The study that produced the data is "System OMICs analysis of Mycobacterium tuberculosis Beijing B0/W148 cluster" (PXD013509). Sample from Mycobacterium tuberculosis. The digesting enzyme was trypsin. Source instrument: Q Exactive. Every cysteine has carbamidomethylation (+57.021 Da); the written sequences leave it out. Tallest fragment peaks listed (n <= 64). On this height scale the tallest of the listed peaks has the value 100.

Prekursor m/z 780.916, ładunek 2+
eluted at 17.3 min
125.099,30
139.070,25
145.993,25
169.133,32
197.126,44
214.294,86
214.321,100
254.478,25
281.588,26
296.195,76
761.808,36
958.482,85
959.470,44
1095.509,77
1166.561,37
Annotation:
y11 958.482
y12 +H 1095.509
y13 +A 1166.561
b2 +VP 197.126
b3 +V 296.195
a2 169.133
Potential peptides:
1. VPVVAHGVAGGAGEGQR (90%)
PTMs: none | Elemental formula: C66H109N23O21 | Calculated monoisotopic mass: 1559.8168 Da | Protein match: Alanine--tRNA ligase (alaS, P9WFW7) | Protein positions: 487-503 | Species: Mycobacterium tuberculosis